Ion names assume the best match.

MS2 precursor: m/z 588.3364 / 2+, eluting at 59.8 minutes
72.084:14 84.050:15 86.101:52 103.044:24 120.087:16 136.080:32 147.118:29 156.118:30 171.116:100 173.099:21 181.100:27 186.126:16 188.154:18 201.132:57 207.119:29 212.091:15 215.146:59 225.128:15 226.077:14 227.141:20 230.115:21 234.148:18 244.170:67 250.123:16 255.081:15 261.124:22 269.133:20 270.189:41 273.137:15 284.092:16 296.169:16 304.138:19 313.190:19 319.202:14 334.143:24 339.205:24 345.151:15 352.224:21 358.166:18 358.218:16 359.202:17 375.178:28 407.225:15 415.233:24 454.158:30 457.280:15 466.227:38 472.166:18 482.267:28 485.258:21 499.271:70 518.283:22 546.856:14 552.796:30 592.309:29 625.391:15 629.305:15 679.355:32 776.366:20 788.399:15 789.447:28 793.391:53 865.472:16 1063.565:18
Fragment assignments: 72.084 (imm. V); 86.101 (imm. L/I); 147.118 (y1); 171.116 (b2); 227.141 (y2-17); 244.170 (y2); 270.189 (b3); 358.218 (y3); 592.309 (y5); 679.355 (y6); 776.366 (y7-17); 793.391 (y7)
Match: IGVLNSSFNPK
ID confidence: very strong
Formula: C53H86N14O16 | Calculated mass: 1174.6346 Da | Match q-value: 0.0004 | Observed mass: 1174.658 Da | Order taken from the database: I1-G2, S7-F8

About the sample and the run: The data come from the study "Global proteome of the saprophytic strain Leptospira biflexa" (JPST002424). Digestion enzyme: trypsin. The data come from Q Exactive.